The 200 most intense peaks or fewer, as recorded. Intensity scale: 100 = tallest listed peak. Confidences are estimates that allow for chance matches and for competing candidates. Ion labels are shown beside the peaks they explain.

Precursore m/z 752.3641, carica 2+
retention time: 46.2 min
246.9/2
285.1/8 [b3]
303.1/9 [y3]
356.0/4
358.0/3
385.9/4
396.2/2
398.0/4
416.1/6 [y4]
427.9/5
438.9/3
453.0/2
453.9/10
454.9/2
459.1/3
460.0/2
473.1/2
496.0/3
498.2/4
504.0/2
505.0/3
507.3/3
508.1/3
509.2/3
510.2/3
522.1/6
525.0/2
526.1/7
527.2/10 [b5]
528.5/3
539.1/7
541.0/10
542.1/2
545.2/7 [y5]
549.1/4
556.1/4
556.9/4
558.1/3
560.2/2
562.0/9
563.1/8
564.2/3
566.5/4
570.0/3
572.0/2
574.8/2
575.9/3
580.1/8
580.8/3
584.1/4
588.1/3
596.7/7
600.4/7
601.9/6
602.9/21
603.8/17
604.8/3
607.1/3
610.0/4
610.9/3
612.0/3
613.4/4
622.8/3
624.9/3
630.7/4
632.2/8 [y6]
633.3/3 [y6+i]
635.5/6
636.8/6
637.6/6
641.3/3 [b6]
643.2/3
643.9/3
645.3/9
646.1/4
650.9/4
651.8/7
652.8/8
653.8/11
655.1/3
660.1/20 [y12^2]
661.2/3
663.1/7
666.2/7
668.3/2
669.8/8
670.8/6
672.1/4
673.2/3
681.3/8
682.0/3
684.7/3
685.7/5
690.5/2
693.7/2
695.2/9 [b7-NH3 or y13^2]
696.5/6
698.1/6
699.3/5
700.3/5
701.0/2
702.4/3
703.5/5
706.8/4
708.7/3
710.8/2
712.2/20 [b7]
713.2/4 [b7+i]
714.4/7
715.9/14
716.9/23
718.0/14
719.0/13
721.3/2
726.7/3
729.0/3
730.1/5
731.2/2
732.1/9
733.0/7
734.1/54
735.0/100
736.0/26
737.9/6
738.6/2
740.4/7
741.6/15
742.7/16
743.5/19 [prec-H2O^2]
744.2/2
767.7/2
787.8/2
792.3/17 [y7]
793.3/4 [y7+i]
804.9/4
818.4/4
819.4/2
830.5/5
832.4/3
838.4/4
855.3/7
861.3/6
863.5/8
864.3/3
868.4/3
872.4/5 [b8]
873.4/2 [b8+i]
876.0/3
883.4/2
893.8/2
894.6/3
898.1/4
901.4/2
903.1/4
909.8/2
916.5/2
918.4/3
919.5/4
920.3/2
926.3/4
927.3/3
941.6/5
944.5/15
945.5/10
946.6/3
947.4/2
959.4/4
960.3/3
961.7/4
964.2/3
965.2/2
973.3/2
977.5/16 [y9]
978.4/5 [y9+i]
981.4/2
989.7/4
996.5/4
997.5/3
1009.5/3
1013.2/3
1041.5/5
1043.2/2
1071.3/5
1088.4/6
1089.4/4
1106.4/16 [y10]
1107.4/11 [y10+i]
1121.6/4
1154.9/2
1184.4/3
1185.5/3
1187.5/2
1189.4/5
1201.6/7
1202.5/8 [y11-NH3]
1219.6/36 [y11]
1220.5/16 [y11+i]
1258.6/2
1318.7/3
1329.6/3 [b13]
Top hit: NAVLENAC[Carbamidomethyl]SELGAR
Certainty: 99%
Lower-ranked matches: none
Molecular formula: C60H102N20O23S
Theoretical neutral mass: 1502.7147 Da
Precursor mass error: -0.7 ppm
Explained intensity: 21%
Specificity: one end was not made by the enzyme
Residues whose order the peaks leave open: N1-A2, G12-A13

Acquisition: Digestion enzyme: trypsin. The data were collected using CID fragmentation. Low-resolution MS/MS; allow 0.5 m/z on fragment masses.